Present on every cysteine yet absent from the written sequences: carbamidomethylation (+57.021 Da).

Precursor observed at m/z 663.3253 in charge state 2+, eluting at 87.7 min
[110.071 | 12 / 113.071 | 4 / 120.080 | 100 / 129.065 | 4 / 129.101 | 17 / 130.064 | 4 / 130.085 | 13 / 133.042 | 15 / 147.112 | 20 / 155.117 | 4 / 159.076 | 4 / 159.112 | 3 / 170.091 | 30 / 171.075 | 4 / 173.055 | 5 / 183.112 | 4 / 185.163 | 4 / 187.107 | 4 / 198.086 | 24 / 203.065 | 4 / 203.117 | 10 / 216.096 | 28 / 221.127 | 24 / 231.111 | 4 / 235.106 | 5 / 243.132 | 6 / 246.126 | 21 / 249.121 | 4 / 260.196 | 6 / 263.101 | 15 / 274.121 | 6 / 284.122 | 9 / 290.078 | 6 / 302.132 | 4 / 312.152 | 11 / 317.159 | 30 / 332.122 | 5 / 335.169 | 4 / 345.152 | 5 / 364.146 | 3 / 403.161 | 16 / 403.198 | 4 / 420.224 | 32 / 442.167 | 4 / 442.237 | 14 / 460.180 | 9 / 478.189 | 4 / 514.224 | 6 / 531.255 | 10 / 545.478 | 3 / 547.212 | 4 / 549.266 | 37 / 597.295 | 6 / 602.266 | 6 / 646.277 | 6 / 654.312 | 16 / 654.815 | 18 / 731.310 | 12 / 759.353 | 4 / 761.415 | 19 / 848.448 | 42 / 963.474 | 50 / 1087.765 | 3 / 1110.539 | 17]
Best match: GGTFDSVLECLK
Probability correct: 99%
Alternative assignments: n/a
Mods: only the fixed ones
Calculated mass: 1324.6333 Da
Precursor mass error: +2.1 ppm
Backbone bonds with an ion: 8 of 11
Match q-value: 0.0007
From protein: Bm3368, isoform a (Bm3368, A0A0J9XWM0)
Organism: Brugia malayi
Peak labels: 120.080 (F immonium) | 963.474 (y(8)) | 848.448 (y(7)) | 549.266 (y(4)) | 420.224 (y(3)) | 216.096 (b(3)) | 198.086 (b(3)-H2O) | 221.127 (int. TF-CO) | 246.126 (int. CL-CO) | 147.112 (y(1)) | 761.415 (y(6)) | 654.815 (precursor-H2O++ M+1) | 129.101 (y(1)-H2O) | 1110.539 (y(9)) | 654.312 (precursor-H2O++) | 403.161 (int. LEC) | 133.042 (C(cam) immonium) | 263.101 (int. FD) | 130.085 (y(1)-NH3) | 531.255 (y(4)-H2O) | 460.180 (b(5)-H2O) | 284.122 (int. DSV-H2O) | 290.078 (int. EC) | 243.132 (int. LE) | 260.196 (y(2)) | 274.121 (int. CL) | 597.295 (y(10)-H2O++) | 646.277 (b(7)-H2O) | 235.106 (int. FD-CO) | 345.152 (b(4)-H2O) | 187.107 (int. SV) | 302.132 (int. DSV) | 231.111 (int. TF-H2O) | 547.212 (b(6)-H2O) | 403.198 (y(3)-NH3) | 159.076 (int. GT) | 203.065 (int. DS) | 478.189 (b(5)) | 249.121 (int. TF) | 159.112 (int. SV-CO) | 364.146 (int. TFD)

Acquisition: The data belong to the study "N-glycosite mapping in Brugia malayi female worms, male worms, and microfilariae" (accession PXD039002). Source species: Brugia malayi. Recorded for this sample: material: whole worms; time: adult female; treatment: PNGase F deglycosylation in 18O water; extract: total tryptic peptides (no enrichment). Enzyme: trypsin. How were the spectra acquired? On Q Exactive, using HCD.